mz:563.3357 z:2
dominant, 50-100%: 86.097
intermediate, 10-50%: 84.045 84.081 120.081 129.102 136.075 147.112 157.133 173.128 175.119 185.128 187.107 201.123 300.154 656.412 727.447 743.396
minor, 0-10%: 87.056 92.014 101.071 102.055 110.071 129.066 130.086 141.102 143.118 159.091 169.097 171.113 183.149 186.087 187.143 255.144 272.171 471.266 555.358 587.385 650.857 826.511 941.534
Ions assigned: 175.119 [y(1)]; 272.171 [y(2)]; 555.358 [y(5)]; 656.412 [y(6)]; 727.447 [y(7)]; 826.511 [y(8)]; 941.534 [y(9)]; 471.266 [y(9)++]; 185.128 [b(2)]; 300.154 [b(3)]; 255.144 [y(2)-NH3]; 157.133 [a(2)]; 143.118 [VA-CO internal]; 171.113 [VA internal]; 86.097 [imm L/I]
Ranked matches:
* ALDVATGILPR, almost certain
Mods: none; Theoretical neutral mass: 1124.6554 Da; Precursor mass error: +1.3 ppm; Residues the ladder does not order: A1-L2, G7-L9

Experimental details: Digestion enzyme: trypsin. Instrument | Q Exactive.